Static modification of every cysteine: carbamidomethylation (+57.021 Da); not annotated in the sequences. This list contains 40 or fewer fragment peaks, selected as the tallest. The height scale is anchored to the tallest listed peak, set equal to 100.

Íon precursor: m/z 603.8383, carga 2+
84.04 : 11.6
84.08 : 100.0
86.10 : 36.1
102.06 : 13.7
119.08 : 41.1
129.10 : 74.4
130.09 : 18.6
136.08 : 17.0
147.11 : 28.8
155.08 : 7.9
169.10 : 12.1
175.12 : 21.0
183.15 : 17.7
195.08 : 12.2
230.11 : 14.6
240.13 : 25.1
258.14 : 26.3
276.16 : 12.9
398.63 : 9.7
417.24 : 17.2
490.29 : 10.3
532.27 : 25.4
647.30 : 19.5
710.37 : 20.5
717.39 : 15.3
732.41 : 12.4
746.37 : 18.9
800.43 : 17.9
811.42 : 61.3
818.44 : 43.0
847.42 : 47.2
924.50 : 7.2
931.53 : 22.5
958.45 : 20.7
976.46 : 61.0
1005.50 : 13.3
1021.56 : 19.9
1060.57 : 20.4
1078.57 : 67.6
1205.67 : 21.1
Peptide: KGPITGYTIEK
Certainty: secure
Calculated mass: 1205.6656 Da
Error: -2.9 ppm
Intensity explained: 65%
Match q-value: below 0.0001
Neutral mass: 1205.662 Da
Residues whose order the peaks leave open: G6-Y7
Peak assignments: {"y1": 147.11, "y2": 276.16, "y4": 490.29, "y6": 710.37, "y7": 811.42, "y8": 924.50, "y9": 1021.56, "y10": 1078.57, "b7": 717.39, "b8": 818.44, "b9": 931.53, "b10": 1060.57, "y1-18": 129.10, "y1-17": 130.09, "y2-18": 258.14, "b2-17": 169.10, "b8-18": 800.43, "internal GP": 155.08, "internal PITGY": 532.27, "immonium E-18": 84.04, "immonium K-17": 84.08, "immonium L/I": 86.10, "immonium E": 102.06, "immonium Y": 136.08}

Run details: The material is from Schistosoma mansoni. Conditions of this sample: material: esophageal fragment of adult worm; time: adult, 45 days after mouse infection. The enzyme used for digestion was trypsin. The mass spectrometer was Q Exactive HF.